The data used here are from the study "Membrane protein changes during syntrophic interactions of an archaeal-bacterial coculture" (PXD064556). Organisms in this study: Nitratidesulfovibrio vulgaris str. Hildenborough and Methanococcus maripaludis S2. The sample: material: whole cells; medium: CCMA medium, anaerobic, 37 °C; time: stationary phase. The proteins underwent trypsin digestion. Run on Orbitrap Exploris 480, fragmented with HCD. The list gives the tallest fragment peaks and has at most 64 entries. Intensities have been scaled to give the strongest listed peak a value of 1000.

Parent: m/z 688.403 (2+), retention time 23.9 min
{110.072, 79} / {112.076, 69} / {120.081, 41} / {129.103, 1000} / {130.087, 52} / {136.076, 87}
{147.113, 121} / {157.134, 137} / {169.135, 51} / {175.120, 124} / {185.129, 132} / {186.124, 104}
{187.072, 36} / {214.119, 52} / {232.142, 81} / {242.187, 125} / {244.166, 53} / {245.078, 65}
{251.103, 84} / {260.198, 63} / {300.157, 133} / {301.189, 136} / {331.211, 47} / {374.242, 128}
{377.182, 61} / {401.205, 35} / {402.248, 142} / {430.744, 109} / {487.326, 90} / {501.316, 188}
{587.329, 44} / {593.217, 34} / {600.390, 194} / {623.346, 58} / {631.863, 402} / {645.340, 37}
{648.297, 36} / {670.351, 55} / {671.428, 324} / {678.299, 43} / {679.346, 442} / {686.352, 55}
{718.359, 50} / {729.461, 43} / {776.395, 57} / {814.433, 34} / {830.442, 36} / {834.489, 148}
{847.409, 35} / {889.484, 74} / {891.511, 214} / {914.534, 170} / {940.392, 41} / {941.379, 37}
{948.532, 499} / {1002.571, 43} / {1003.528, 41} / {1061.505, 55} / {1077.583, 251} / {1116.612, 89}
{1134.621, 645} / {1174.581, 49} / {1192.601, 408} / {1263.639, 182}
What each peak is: 129.103 y1-18 | 130.087 y1-17 | 136.076 imm Y | 147.113 y1 | 242.187 b2 | 260.198 y2 | 374.242 y3 | 487.326 y4 | 623.346 y11-17^2 | 631.863 y11^2 | 729.461 y6 | 776.395 b7 | 889.484 b8 | 914.534 y8 | 1002.571 b9 | 1116.612 b10 | 1134.621 y10
Sequences that fit:
1. IKGYGQEIINLK (confident)
Modified residues: none
Calculated monoisotopic mass: 1374.7871 Da
Bonds covered: 9 of 11
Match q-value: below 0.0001
Protein: Malate dehydrogenase (mdh, Q6LZI3)
Protein positions: 214-225
Organism: Methanococcus maripaludis
Order not shown by the fragments: G3-Y4, G5-Q6
Further peaks fit a co-eluting peptide: IADEGGYAVVAVGR/2 at m/z 688.87, with 175.120 y1 | 185.129 b2 | 232.142 y2 | 300.157 b3 | 331.211 y3 | 402.248 y4 | 501.316 y5 | 600.390 y6 | 671.428 y7 | 834.489 y8 | 891.511 y9 | 948.532 y10 | 1192.601 y12 | 1263.639 y13